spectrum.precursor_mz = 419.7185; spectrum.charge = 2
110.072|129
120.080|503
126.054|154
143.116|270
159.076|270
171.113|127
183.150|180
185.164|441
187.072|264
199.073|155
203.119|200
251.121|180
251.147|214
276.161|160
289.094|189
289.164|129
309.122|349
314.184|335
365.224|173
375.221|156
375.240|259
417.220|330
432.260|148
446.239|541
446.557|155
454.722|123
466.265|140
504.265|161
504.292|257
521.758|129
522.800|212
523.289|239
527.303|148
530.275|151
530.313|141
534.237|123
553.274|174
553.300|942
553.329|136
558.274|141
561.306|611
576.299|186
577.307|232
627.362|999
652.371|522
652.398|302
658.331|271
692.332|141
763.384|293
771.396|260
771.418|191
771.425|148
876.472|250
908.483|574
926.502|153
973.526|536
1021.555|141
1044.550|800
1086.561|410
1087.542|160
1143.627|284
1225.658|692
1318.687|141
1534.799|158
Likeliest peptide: DAVSTFAK [secure]
Modified residues: none
Chemical formula: C37H59N9O13
Precursor error: -0.9 ppm
Explained intensity: 17%
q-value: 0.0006
Taxon: Strongyloides stercoralis
Order taken from the database: D1-A2, F6-A7
Peak annotations:
110.072|129 = ?
120.080|503 = imm F
126.054|154 = ?
143.116|270 = ?
159.076|270 = a_2
171.113|127 = ?
183.150|180 = ?
185.164|441 = ?
187.072|264 = b_2
199.073|155 = ?
203.119|200 = ?
251.121|180 = ?
251.147|214 = ?
276.161|160 = ?
289.094|189 = ?
289.164|129 = ?
309.122|349 = ?
314.184|335 = ?
365.224|173 = y_3
375.221|156 = ?
375.240|259 = ?
417.220|330 = ?
432.260|148 = ?
446.239|541 = ?
446.557|155 = ?
454.722|123 = ?
466.265|140 = y_4
504.265|161 = ?
504.292|257 = ?
521.758|129 = ?
522.800|212 = ?
523.289|239 = ?
527.303|148 = ?
530.275|151 = ?
530.313|141 = ?
534.237|123 = ?
553.274|174 = ?
553.300|942 = y_5
553.329|136 = ?
558.274|141 = ?
561.306|611 = ?
576.299|186 = ?
577.307|232 = ?
627.362|999 = ?
652.371|522 = y_6
652.398|302 = ?
658.331|271 = ?
692.332|141 = b_7
763.384|293 = ?
771.396|260 = ?
771.418|191 = ?
771.425|148 = ?
876.472|250 = ?
908.483|574 = ?
926.502|153 = ?
973.526|536 = ?
1021.555|141 = ?
1044.550|800 = ?
1086.561|410 = ?
1087.542|160 = ?
1143.627|284 = ?
1225.658|692 = ?
1318.687|141 = ?
1534.799|158 = ?

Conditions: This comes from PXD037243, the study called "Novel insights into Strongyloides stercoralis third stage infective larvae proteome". Derived from Strongyloides stercoralis. Sample details: material: infective third-stage larvae (iL3); time: 3 days agar plate culture; extract: RapiGest SF in TEAB lysate, tryptic digest. The enzyme used for digestion was trypsin. Recorded on TripleTOF 5600.